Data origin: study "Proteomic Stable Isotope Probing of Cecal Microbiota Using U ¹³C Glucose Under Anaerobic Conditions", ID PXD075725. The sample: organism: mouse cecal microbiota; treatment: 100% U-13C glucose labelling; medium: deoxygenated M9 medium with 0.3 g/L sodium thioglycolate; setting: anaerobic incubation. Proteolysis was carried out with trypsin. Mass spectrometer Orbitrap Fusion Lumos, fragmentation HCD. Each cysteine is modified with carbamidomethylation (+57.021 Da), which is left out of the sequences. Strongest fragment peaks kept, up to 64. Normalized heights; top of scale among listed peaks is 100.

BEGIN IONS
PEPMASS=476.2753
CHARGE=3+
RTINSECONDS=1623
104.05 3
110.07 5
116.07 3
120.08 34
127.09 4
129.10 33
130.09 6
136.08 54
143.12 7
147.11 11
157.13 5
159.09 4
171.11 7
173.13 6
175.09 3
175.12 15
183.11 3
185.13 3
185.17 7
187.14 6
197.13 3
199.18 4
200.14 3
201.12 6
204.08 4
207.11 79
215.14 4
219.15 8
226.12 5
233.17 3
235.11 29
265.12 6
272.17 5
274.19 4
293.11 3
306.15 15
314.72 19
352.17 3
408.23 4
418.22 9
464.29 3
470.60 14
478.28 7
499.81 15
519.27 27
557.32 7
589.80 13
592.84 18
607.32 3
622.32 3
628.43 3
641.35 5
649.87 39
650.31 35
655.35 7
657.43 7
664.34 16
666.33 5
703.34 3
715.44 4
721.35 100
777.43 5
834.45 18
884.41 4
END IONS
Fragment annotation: 175.12 -> y1 +R | 628.43 -> y5 | 314.72 -> y5++ | 464.29 -> y8++ +LAD | 499.81 -> y9++ +A | 557.32 -> y10++ +D | 592.84 -> y11++ +A | 649.87 -> y12++ +N | 641.35 -> y12-NH3++ | 226.12 -> b2-NH3 | 470.60 -> precursor-NH3+++
Top hit: KNADALADALIRR [confident]
PTMs: none
Molecular formula: C60H107N21O19
Share of listed intensity explained: 18%
Backbone bonds with an ion: 7 of 12
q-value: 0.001
Measured neutral mass: 1425.804 Da